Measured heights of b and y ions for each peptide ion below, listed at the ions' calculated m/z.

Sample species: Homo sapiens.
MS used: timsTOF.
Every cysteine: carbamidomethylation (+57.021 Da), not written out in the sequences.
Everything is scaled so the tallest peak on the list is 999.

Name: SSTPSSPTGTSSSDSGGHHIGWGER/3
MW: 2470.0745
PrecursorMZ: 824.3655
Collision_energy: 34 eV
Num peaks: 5
460.204 999 b5
547.236 542 b6
962.930 414 y19^2+
1048.507 150 y9
1098.489 549 y22^2+

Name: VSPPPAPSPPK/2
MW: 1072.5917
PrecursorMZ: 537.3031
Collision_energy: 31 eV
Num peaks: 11
341.218 686 y3
381.213 491 b4
478.266 140 b5
525.303 508 y5
549.303 156 b6
596.340 246 y6
646.356 318 b7
693.393 670 y7
790.446 999 y8
887.499 324 y9
974.531 352 y10

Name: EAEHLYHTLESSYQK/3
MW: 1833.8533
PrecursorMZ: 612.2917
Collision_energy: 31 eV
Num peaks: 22
427.716 609 y7^2+
438.235 329 y3
440.701 575 b7^2+
467.188 698 b4
491.225 62 b8^2+
546.770 363 y9^2+
547.767 260 b9^2+
580.273 267 b5
612.288 999 b10^2+
612.299 698 y5
684.843 602 y11^2+
699.320 342 b12^2+
741.341 301 y6
743.336 753 b6
753.373 568 y12^2+
817.894 431 y13^2+
853.413 452 y14^2+
854.425 712 y7
880.395 171 b7
955.473 547 y8
981.442 459 b8
1255.595 732 y10

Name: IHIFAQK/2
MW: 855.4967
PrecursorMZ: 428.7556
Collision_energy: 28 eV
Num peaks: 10
251.150 843 b2
275.171 687 y2
346.208 702 y3
364.234 390 b3
493.277 999 y4
511.303 286 b4
582.340 603 b5
606.361 869 y5
710.398 177 b6
743.420 323 y6

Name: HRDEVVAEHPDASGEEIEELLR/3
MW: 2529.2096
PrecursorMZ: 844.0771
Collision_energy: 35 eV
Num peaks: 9
537.260 674 b9^2+
736.374 591 b6
797.889 999 y14^2+
901.499 200 y7
936.453 325 b8
996.997 724 y18^2+
1030.542 733 y8
1087.563 450 y9
1457.712 308 y13

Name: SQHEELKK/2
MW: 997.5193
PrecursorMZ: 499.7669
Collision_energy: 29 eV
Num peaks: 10
275.208 591 y2
353.157 999 b3
388.292 567 y3
482.199 512 b4
517.334 767 y4
611.242 847 b5
646.377 384 y5
724.326 360 b6
783.436 360 y6
852.421 448 b7

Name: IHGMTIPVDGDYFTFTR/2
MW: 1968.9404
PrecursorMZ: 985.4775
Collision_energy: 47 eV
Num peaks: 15
251.150 532 b2
308.172 778 b3
439.212 884 b4
524.283 164 y4
540.260 516 b5
653.344 999 b6
750.397 679 b7
834.414 614 y6
849.465 393 b8
964.492 74 b9
1006.463 442 y8
1136.541 295 b11
1220.558 328 y10
1317.611 778 y11
1430.695 106 y12

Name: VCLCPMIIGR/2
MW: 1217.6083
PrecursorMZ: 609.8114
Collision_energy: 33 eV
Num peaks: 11
260.106 431 b2
345.224 213 y3
373.190 405 b3
458.309 615 y4
533.221 254 b4
589.349 239 y5
686.402 999 y6
761.314 151 b6
846.432 340 y7
959.516 254 y8
1119.547 168 y9

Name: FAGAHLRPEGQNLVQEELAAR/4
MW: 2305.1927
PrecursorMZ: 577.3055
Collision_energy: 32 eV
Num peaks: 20
276.134 400 b3
317.193 658 y3
377.211 522 b7^2+
430.277 844 y4
484.230 490 b5
490.259 535 b9^2+
559.320 451 y5
582.799 999 b11^2+
597.314 316 b6
639.821 412 b12^2+
688.362 741 y6
696.363 535 b13^2+
745.897 193 b14^2+
753.415 161 b7
777.400 277 y14^2+
809.926 554 b15^2+
816.421 838 y7
874.447 470 b16^2+
915.489 303 y8
979.511 187 b9

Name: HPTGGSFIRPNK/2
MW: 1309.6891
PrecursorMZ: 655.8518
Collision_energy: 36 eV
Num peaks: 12
235.119 999 b2
358.208 353 y3
393.188 293 b4
450.210 566 b5
514.310 213 y4
627.394 413 y5
774.462 253 y6
861.494 493 y7
918.516 253 y8
975.537 992 y9
1076.585 839 y10
1173.637 799 y11

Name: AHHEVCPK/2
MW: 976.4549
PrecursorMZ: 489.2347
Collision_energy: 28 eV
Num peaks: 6
404.196 999 y3
475.205 917 b4
503.265 733 y4
632.307 486 y5
734.304 321 b6
769.366 568 y6